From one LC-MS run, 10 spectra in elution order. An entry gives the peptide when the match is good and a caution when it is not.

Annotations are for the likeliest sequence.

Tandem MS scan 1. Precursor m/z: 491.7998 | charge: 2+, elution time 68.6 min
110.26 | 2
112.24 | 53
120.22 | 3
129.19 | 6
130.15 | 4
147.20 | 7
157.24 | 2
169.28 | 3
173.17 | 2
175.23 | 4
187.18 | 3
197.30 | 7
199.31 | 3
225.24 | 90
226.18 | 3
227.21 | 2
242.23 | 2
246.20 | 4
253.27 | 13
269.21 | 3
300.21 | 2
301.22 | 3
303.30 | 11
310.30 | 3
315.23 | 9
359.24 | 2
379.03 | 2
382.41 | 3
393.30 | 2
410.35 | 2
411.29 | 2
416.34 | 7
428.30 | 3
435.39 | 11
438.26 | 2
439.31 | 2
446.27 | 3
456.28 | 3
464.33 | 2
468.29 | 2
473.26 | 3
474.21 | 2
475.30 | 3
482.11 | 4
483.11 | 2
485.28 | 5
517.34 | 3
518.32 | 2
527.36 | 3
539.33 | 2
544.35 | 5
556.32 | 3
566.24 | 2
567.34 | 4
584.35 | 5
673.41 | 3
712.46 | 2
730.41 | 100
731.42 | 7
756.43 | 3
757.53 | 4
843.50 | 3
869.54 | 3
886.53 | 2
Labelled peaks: nothing assigned
Rank 1: unidentified
Neutral mass: 981.585 Da

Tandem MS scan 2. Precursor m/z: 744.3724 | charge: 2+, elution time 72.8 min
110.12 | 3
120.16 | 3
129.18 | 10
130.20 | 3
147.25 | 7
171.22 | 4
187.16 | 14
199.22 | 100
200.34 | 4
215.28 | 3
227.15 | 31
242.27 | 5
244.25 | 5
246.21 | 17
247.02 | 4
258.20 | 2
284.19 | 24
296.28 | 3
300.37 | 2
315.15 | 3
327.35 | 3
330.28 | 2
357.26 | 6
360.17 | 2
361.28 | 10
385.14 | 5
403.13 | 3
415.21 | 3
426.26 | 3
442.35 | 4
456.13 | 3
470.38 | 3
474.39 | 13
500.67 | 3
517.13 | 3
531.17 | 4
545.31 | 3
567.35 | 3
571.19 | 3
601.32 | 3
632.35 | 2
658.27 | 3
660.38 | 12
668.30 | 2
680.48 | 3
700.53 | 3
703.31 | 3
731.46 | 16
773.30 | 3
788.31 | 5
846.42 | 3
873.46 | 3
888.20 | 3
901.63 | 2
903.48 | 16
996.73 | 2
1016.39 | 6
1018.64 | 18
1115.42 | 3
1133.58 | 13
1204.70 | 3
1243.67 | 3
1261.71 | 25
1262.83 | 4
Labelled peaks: y1 = 147.25, y2 = 246.21, y3 = 361.28, y4 = 474.39, y5 = 660.38, y6 = 731.46, y7 = 846.42, y8 = 903.48, y9 = 1018.64, y10 = 1133.58, y11 = 1204.70, y12 = 1261.71, b2 = 227.15, b3 = 284.19, b5 = 470.38, y1-18 = 129.18, y12-18 = 1243.67, a2 = 199.22, a4 = 327.35, a5 = 442.35, y12 M+1 = 1262.83
Rank 1: IIGADN[Deamidated]GDAWLDVK (near certain)
Mods: deamidation on N6
Calculated monoisotopic mass: 1486.7304 Da
Explained intensity: 69%
Bond coverage: 12 of 13
Neutral mass: 1486.730 Da

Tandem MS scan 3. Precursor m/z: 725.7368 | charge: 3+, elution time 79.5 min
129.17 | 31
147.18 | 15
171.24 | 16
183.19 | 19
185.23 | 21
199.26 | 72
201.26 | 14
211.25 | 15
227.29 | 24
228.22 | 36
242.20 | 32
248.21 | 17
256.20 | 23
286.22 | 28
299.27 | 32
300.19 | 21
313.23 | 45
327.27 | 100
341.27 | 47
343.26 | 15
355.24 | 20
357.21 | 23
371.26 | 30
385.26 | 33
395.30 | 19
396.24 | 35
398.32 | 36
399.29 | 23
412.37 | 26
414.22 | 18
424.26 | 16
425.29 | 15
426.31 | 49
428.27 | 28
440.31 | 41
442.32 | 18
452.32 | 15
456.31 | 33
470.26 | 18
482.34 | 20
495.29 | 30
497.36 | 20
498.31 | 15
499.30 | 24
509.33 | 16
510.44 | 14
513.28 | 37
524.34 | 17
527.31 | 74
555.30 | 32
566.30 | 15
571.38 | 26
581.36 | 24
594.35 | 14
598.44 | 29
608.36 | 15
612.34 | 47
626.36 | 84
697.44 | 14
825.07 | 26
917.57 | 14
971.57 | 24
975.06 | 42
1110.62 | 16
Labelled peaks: y1 = 147.18, y2 = 248.21, y5 = 571.38, y5^2 = 286.22, y9 = 971.57, y16^2 = 825.07, y18^2 = 917.57, y18^3 = 612.34, y19^2 = 975.06, b2 = 227.29, b4 = 456.31, b5 = 527.31, b6 = 598.44, y1-18 = 129.17, y3-18 = 343.26, b5-18 = 509.33, b6-17 = 581.36, a2 = 199.26, a4 = 428.27, a5 = 499.30
Rank 1: LLDNAAADLTAISGQKPLITK + a sodium ion in place of a proton (+21.982 Da) (site open) (very likely)
Neutral mass: 2174.189 Da

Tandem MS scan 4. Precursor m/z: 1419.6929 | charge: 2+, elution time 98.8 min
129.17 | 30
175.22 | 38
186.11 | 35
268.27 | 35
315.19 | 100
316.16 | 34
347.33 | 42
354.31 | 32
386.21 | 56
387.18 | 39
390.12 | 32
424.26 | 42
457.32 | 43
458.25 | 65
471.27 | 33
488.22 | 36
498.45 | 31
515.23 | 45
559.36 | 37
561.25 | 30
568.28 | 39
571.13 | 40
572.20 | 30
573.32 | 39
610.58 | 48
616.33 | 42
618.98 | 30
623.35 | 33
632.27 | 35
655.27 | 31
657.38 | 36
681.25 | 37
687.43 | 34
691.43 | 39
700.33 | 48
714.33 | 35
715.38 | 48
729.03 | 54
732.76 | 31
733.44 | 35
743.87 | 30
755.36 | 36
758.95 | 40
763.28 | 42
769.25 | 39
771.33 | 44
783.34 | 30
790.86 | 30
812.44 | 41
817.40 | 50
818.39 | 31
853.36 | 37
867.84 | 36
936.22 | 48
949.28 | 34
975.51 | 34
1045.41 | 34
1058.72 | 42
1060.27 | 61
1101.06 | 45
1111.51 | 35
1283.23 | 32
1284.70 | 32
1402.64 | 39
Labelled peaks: y3 = 315.19, y4 = 386.21, y5 = 457.32, y8 = 714.33, y9 = 771.33, b5 = 458.25, b7 = 687.43, b11 = 1045.41, b6-18 = 568.28
Rank 1: VSVGDKTETGALIM[Oxidation]IFDSADGAADAAPAK via the M+1 peak (very likely)
Mods: oxidation on M14
Calculated monoisotopic mass: 2836.3801 Da
Explained intensity: 18%
Bond coverage: 8 of 28
Neutral mass: 2837.371 Da (M+1 peak)

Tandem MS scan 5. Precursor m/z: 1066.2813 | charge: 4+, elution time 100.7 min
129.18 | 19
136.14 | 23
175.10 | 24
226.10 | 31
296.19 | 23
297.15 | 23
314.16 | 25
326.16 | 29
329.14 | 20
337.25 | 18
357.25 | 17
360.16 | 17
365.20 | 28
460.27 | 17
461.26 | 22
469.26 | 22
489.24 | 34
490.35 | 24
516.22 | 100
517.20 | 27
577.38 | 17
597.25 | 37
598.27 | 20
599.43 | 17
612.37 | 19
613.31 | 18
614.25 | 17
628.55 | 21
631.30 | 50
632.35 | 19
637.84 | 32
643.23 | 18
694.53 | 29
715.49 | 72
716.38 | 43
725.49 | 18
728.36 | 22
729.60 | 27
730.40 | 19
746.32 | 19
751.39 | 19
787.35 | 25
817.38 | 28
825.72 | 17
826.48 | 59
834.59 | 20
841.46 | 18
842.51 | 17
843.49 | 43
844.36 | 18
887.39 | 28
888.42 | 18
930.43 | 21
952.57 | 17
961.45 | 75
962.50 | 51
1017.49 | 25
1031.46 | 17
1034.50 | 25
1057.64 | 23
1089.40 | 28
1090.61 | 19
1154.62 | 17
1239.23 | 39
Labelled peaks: y1 = 175.10, y3 = 360.16, y5 = 516.22, y6 = 631.30, y7 = 817.38, y8 = 930.43, y9 = 1017.49, y10 = 1154.62, b2 = 226.10, b4 = 469.26, b6 = 597.25, b8 = 751.39, b10 = 961.45, b13^2 = 637.84, b14^2 = 694.53, b17^2 = 843.49, immonium Y = 136.14, y5 M+1 = 517.20, y6 M+1 = 632.35, b10 M+1 = 962.50
Rank 1: KPWGGAPGPLPDTLANLTPQAYNSIQYDAAHSLWN[Deamidated]GVANR (very likely)
Mods: deamidation on N35
Calculated monoisotopic mass: 4261.0981 Da
Explained intensity: 40%
Bond coverage: 16 of 39
Neutral mass: 4261.096 Da

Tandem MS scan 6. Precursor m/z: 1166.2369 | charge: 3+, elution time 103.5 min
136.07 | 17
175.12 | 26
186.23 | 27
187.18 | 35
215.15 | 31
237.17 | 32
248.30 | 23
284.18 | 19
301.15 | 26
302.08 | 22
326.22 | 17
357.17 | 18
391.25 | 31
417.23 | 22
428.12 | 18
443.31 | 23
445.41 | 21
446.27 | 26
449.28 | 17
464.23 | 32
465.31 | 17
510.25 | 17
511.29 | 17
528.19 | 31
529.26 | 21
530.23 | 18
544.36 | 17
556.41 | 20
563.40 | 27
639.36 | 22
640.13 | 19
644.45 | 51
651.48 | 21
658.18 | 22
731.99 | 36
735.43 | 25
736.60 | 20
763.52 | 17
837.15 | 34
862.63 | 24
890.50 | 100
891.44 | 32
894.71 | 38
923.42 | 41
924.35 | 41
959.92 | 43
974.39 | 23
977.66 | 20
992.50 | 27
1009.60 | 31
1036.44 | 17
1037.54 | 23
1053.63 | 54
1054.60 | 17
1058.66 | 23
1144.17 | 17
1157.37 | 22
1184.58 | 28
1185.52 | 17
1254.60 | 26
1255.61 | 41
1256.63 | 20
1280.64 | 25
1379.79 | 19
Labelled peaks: y1 = 175.12, y4 = 446.27, y8 = 890.50, y9 = 1053.63, y11 = 1280.64, y12 = 1379.79, b2 = 186.23, b3 = 301.15, b13^2 = 731.99, b15^2 = 837.15, b16^2 = 894.71, b17^2 = 959.92, b18^2 = 1009.60, b3-17 = 284.18, immonium Y = 136.07, y8 M+1 = 891.44, y9 M+1 = 1054.60
Rank 1: GQDDAIM[Oxidation]EQHHIAPIDMVVVNLYPFAETVAR via the M+1 peak (likely); alternatively GQ[Deamidated]DDAIM[Oxidation]EQHHIAPIDMVVVNLYPFAETVAR (long shot)
The extra dalton could be deamidation or an isotope peak.
Neutral mass: 3495.689 Da (M+1 peak)

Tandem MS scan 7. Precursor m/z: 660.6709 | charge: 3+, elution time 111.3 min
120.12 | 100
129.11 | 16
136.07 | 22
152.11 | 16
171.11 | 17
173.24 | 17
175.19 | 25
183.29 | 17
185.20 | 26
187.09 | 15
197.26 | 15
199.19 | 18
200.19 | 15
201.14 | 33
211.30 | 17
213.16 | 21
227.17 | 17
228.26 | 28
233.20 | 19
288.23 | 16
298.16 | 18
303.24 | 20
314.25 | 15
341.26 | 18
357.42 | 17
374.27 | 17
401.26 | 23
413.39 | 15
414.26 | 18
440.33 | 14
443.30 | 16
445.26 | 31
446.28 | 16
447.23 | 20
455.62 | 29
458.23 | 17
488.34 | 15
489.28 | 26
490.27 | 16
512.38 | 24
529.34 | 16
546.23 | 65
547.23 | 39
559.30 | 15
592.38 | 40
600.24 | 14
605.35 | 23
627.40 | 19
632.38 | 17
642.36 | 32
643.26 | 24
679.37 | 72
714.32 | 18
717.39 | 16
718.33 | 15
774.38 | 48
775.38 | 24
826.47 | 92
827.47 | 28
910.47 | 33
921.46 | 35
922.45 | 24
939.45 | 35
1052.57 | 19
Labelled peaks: y1 = 175.19, y3 = 374.27, y4 = 445.26, y5 = 592.38, y6 = 679.37, y7 = 826.47, y8 = 939.45, y9 = 1052.57, b2 = 213.16, b4 = 440.33, b5 = 600.24, b6 = 714.32, b8-18 = 910.47, b9-18^2 = 512.38, b11-18^2 = 642.36, a2 = 185.20, a3 = 298.16, immonium F = 120.12
Rank 1: [Delta:H(2)C(2)]-EGINC[Carbamidomethyl]NLTLLFSFAQAR (likely)
Neutral mass: 1978.991 Da

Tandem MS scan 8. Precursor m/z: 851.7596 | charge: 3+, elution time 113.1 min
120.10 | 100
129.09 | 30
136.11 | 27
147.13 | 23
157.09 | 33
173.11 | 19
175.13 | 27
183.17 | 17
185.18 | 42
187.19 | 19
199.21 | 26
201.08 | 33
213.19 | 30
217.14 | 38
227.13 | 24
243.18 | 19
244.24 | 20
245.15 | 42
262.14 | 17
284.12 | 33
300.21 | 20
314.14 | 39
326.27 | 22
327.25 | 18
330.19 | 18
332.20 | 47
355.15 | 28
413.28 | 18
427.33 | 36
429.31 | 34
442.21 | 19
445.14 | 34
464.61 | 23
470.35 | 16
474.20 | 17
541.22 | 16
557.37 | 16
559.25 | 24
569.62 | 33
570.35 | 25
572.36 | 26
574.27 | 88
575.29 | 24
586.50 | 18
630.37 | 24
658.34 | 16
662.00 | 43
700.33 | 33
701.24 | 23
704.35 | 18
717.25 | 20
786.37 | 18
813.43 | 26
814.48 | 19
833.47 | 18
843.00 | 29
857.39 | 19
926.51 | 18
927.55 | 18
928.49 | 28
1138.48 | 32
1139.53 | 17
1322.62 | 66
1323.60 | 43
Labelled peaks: y1 = 175.13, y2 = 262.14, y4 = 572.36, y5 = 700.33, y6 = 813.43, y7 = 926.51, y9 = 1138.48, y11 = 1322.62, y11^2 = 662.00, b2 = 245.15, b3 = 332.20, b4 = 445.14, b5 = 574.27, b7 = 786.37, b8 = 857.39, b8^2 = 429.31, b9 = 928.49, b18^2 = 927.55, y1-18 = 157.09, b2-18 = 227.13, b3-18 = 314.14, a2 = 217.14, immonium F = 120.10, immonium Y = 136.11, b5 M+1 = 575.29, y9 M+1 = 1139.53, y11 M+1 = 1323.60
Rank 1: [Delta:H(2)C(2)]-AFSLEPDAAFGVPSPDLIQYFSR (very likely)
Mods: an acetaldehyde adduct on the N-terminus
Calculated monoisotopic mass: 2552.2587 Da
Explained intensity: 53%
Bond coverage: 15 of 22
Neutral mass: 2552.257 Da

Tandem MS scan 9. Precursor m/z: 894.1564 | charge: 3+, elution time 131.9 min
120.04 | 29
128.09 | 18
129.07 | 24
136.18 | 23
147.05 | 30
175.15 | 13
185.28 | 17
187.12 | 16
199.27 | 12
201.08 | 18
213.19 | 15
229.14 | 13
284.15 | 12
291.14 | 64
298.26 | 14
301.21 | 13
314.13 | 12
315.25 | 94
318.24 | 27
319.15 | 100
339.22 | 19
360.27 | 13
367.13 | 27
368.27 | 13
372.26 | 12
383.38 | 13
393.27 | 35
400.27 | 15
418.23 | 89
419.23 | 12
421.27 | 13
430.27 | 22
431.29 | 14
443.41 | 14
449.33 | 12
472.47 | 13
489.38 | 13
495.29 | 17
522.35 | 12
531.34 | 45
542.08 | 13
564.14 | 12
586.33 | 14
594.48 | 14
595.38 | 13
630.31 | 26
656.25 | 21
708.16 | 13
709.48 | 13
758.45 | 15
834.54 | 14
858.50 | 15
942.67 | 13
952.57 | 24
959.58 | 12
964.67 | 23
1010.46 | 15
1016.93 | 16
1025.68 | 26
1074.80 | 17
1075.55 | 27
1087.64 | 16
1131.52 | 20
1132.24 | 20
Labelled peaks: nothing assigned
Rank 1: none found
Neutral mass: 2679.447 Da

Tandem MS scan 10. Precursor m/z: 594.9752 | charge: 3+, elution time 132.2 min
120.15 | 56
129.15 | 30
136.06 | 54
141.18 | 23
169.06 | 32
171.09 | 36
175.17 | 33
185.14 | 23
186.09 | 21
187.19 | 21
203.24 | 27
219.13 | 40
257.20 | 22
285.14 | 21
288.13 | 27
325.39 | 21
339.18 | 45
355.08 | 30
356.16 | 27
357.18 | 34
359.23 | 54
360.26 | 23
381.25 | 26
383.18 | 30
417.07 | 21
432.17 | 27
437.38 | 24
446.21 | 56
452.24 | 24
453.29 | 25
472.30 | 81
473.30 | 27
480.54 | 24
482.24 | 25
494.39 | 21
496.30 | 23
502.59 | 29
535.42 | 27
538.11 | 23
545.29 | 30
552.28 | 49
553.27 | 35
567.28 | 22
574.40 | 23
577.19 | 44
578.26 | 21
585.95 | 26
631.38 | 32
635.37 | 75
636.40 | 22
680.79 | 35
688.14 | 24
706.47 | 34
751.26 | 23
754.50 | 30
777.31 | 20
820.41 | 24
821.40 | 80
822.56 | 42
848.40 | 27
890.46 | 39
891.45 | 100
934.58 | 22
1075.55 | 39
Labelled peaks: y1 = 175.17, y2 = 288.13, y3 = 359.23, y4 = 472.30, y5 = 635.37, y6 = 706.47, y7 = 821.40, y8 = 934.58, b2 = 129.15, b4 = 285.14, b5 = 432.17, b8 = 777.31, b9 = 848.40, b12^2 = 574.40, y9-18^2 = 494.39, a4 = 257.20, immonium F = 120.15, immonium Y = 136.06, y4 M+1 = 473.30, y5 M+1 = 636.40, y7 M+1 = 822.56
Rank 1: AGGVFTDEAIDAYIALR via the M+1 peak (very likely)
Mods: none
Calculated monoisotopic mass: 1780.8996 Da
Explained intensity: 37%
Bond coverage: 12 of 16
Neutral mass: 1781.904 Da (M+1 peak)

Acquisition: Species: Salmonella phage SPN3US. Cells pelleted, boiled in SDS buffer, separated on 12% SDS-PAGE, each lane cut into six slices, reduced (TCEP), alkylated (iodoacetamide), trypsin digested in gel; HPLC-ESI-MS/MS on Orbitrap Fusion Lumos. Protein digestion was performed with trypsin. Measured on Orbitrap Fusion Lumos. Expect fragment mass errors of up to 0.5 m/z.